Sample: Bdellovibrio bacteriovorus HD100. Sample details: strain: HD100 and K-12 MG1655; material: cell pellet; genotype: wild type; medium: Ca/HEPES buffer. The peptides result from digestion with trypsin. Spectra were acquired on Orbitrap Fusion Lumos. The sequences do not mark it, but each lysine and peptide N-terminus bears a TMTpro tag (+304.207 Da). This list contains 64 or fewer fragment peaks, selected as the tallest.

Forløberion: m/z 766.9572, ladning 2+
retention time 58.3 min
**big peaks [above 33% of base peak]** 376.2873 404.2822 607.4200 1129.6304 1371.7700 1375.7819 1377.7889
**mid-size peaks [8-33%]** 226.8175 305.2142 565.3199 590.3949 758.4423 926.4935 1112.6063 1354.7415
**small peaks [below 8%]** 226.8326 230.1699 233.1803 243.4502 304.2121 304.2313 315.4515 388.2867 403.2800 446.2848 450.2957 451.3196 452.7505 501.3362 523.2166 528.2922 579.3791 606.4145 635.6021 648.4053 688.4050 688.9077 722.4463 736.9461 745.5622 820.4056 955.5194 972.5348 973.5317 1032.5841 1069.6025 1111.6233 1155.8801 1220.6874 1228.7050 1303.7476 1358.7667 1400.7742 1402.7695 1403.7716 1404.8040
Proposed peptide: VPFYDKR (confidence 0.90)
Chemical formula: C60[13C]14H115N13[15N]4O17; Calculated mass: 1531.9008 Da; Explained intensity: 56%; Backbone bonds with an ion: 5 of 6; Organism: Bdellovibrio bacteriovorus; Order not shown by the fragments: K6-R7
Peak annotations: 607.4200 y2, 1129.6304 y6, 404.2822 b1, 376.2873 a1, 305.2142 intact tag, 926.4935 b5, 1112.6063 y6-17, 758.4423 parent-17^2, 590.3949 y2-17, 565.3199 y6^2, 955.5194 internal-PFYDK, 1111.6233 y6-18, 648.4053 b3, 523.2166 internal-PFYD, 722.4463 y3, 501.3362 b2, 1032.5841 y5